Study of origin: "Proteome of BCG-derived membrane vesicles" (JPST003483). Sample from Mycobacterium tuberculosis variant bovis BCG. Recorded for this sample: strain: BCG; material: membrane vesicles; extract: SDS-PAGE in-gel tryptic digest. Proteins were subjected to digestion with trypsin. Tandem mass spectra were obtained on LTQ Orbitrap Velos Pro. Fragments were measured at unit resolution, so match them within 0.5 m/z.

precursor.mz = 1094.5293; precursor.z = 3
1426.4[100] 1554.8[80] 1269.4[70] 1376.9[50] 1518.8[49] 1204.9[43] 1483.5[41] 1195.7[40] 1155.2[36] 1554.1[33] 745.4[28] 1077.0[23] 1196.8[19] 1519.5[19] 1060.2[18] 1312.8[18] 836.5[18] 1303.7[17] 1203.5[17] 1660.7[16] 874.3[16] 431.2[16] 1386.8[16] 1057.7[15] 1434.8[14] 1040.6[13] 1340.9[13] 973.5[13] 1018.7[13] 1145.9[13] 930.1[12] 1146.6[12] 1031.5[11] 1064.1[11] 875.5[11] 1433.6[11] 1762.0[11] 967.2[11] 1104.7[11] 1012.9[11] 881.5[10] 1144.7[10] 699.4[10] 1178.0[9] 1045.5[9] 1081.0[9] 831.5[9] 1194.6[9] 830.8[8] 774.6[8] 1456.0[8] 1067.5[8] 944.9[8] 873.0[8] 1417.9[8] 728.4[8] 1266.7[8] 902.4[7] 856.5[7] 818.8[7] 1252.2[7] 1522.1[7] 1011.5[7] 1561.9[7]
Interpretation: (+57.02)-DPLKPEVTFADYQVTSTEETVESQVNAAR (possible); or DPLK(+57.02)PEVTFADYQVTSTEETVESQVNAAR (unlikely); or DPLKPE(+57.02)VTFADYQVTSTEETVESQVNAAR (unlikely); or D(+57.02)PLKPEVTFADYQVTSTEETVESQVNAAR (unlikely)
The site of the modification is ambiguous.
Observed mass: 3280.566 Da
Assignments for the first candidate:
y4	431.2
y7	745.4
y8	874.3
y9	973.5
y11	1203.5
y19++	1064.1
b7	836.5
b13	1561.9
b14	1660.7
b14++	830.8
b15	1762.0
b15++	881.5
b19++	1104.7
b20++	1155.2
b21++	1204.9
b22++	1269.4
b23++	1312.8
b24++	1376.9
b25++	1426.4
b26++	1483.5
b27++	1518.8
b28++	1554.1
y7-NH3	728.4
y8-H2O	856.5
b9-NH3	1067.5
b20-H2O++	1145.9
b21-H2O++	1195.7
b23-H2O++	1303.7
y26+++ or b17-NH3++	967.2
y13 or b12	1433.6
y8 M+1	875.5